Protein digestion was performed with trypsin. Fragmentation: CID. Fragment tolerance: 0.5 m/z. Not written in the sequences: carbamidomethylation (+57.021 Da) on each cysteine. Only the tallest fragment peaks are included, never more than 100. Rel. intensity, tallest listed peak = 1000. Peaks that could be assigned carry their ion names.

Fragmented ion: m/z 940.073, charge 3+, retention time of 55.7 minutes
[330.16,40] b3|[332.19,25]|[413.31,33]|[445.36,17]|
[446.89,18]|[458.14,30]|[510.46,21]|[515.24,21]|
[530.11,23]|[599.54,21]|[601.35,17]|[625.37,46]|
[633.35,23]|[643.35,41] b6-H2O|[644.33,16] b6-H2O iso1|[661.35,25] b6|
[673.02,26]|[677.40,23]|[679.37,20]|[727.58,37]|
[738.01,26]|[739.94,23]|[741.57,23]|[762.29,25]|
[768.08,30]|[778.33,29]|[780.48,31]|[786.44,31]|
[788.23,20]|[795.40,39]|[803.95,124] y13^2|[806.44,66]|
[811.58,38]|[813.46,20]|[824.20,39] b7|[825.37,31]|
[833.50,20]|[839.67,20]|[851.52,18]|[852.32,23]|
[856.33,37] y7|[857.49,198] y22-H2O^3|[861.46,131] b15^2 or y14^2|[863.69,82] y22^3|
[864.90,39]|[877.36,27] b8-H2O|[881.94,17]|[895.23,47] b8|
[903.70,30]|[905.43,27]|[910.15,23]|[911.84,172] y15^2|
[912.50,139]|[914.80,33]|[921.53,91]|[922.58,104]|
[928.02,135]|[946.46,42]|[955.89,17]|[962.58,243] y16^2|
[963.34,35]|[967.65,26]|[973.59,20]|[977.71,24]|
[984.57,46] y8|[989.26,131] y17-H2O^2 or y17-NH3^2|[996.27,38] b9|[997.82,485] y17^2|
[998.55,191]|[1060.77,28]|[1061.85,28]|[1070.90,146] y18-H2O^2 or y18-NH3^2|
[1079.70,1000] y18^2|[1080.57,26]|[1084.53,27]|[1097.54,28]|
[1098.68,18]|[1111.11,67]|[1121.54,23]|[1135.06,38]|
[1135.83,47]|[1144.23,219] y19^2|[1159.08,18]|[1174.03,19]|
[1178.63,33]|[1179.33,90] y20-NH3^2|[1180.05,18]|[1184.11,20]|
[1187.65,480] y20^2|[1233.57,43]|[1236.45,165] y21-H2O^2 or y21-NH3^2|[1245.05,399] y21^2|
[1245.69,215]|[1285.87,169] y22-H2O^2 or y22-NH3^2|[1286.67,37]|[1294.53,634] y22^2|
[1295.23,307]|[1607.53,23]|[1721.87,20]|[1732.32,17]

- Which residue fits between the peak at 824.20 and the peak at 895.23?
  Observed difference: 71.03. Matching residue: alanine (A). Residue mass: 71.04.

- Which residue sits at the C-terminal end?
  Lysine (K)

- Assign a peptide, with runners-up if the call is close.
  TEVDSEYATTDNEEHIQEQSNQDK(+8) (99%)

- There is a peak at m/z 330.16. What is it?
  m/z 330.16 represents b3, namely the first 3 residues (TEV), charge 1+.

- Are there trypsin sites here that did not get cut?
  None.